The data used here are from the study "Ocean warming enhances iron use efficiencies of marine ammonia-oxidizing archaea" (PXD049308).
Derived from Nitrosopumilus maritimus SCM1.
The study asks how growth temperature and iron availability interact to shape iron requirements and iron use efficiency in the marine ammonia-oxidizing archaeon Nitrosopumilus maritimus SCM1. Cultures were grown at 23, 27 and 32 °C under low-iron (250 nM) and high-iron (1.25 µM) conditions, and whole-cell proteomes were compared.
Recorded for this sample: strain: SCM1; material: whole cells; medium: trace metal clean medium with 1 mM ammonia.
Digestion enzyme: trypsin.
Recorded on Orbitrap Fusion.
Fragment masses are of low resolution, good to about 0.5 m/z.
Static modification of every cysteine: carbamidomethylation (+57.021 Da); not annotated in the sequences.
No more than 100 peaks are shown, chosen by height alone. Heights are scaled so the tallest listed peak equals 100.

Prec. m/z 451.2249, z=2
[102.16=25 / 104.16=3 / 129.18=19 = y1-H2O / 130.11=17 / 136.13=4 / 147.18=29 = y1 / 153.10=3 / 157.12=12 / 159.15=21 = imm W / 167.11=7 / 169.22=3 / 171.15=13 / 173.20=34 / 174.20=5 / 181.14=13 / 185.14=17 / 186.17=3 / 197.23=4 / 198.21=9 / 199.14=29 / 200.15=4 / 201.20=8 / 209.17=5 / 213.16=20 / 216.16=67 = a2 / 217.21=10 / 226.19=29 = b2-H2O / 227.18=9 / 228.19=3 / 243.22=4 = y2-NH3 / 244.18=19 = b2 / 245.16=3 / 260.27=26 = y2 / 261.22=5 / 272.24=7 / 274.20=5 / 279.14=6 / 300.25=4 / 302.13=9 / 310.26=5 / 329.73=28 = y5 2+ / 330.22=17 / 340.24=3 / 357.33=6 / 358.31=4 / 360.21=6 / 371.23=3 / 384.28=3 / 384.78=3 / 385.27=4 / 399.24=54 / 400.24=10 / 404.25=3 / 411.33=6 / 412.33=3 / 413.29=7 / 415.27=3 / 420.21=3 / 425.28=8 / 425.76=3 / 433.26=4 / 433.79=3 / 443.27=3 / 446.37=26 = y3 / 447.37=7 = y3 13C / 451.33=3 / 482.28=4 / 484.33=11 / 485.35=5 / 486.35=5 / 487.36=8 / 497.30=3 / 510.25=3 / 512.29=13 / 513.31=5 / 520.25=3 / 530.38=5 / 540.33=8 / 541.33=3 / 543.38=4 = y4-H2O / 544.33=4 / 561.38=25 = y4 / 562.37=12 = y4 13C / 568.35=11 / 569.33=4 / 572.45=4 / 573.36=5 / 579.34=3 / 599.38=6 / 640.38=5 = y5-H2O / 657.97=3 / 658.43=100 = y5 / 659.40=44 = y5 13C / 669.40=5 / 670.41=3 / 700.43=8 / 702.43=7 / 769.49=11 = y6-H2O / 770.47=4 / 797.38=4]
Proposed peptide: NEPDWLK, very strong, 99%
PTMs: none
Elemental formula: C41H60N10O13
Precursor mass error: +1.2 ppm
Share of listed intensity explained: 44%
Protein: FeS assembly protein SufD (Nmar_0496, A9A1A6)
Protein's organism: Nitrosopumilus maritimus
Observed mass: 900.435 Da